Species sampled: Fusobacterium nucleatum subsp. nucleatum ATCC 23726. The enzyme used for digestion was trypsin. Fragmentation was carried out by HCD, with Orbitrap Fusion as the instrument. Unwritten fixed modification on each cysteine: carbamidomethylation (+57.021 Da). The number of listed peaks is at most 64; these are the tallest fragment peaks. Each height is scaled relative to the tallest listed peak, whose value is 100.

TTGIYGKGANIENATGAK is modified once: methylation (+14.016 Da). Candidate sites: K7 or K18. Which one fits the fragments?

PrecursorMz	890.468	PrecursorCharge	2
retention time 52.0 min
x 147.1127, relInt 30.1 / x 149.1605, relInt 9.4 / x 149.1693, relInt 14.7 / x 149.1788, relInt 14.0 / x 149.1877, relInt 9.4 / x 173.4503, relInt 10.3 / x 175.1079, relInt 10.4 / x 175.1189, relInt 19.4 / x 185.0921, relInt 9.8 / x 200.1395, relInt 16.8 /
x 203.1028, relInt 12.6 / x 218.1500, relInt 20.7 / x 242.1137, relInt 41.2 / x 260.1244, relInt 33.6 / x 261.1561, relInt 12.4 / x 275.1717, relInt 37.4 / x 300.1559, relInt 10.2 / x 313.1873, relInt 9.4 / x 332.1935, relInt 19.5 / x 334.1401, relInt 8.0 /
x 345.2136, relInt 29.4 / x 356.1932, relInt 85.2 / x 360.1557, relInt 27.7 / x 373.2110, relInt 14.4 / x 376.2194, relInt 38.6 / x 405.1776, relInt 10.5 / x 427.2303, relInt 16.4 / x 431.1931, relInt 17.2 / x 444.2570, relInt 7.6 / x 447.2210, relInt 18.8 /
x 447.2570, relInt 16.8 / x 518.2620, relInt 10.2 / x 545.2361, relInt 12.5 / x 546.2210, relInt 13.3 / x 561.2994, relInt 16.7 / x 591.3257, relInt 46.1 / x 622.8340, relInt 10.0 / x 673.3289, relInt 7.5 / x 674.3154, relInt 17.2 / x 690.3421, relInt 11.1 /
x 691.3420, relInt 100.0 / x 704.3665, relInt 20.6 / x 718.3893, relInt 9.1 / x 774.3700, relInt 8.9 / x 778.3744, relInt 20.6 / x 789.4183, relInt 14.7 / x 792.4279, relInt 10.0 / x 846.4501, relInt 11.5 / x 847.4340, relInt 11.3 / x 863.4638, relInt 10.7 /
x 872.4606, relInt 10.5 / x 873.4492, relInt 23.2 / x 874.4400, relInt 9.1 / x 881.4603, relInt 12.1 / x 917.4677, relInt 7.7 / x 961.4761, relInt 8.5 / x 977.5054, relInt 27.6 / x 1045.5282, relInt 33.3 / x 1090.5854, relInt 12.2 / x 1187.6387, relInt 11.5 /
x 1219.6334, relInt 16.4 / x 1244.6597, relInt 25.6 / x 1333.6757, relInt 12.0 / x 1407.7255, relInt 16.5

Judged by y3 at 275.1717, y4 at 376.2194 and y11 at 1045.5282, the fit is to K7 and not to K18. The modification resides on K7; written in full, TTGIYGK[+14.0157]GANIENATGAK.

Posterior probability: 0.90
Ion assignments: 147.1127: y1, 175.1079: a2, 185.0921: b2-H2O, 200.1395: y2-H2O, 203.1028: b2, 218.1500: y2, 242.1137: b3-H2O, 260.1244: b3, 275.1717: y3, 345.2136: a4, 356.1932: internal GANI, 373.2110: b4, 376.2194: y4, 447.2570: y5, 518.2620: b5-H2O, 561.2994: y6, 622.8340: y13^2, 690.3421: y7, 704.3665: y14^2, 789.4183: y16^2, 792.4279: b8, 863.4638: b9, 881.4603: precursor-H2O^2, 917.4677: y9, 977.5054: b10, 1045.5282: y11, 1090.5854: b11, 1187.6387: y12, 1219.6334: b12, 1244.6597: y13, 1333.6757: b13, 1407.7255: y14